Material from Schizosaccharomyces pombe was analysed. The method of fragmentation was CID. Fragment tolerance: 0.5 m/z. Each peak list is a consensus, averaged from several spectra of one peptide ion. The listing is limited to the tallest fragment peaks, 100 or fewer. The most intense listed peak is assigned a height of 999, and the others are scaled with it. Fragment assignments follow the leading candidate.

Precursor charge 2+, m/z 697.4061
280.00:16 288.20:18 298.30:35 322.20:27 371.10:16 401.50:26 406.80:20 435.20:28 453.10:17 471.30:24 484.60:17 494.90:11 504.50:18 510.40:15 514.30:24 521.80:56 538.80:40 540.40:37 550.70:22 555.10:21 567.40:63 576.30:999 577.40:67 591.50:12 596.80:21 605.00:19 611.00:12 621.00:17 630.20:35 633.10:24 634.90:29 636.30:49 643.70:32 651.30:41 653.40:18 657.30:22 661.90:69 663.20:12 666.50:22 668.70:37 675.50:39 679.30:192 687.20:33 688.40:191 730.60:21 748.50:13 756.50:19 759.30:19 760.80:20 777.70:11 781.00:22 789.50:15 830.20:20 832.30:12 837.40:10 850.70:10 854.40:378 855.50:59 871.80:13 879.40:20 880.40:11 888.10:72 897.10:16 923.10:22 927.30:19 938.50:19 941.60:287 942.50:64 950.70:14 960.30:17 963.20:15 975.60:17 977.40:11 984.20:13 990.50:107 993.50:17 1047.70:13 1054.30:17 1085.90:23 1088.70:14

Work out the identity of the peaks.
[(401.50, "y3 +LLR"), (514.30, "y4 +L"), (854.40, "y7 +PDQ"), (941.60, "y8 +S"), (471.30, "y8^2+"), (576.30, "y10^2+ +PL"), (633.10, "y11^2+ +L"), (540.40, "b5"), (322.20, "b3-18"), (435.20, "b4-18"), (688.40, "parent-18^2+"), (855.50, "y7 iso1"), (942.50, "y8 iso1")]

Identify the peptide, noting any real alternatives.
1) ELPLSPDQLLLR	0.99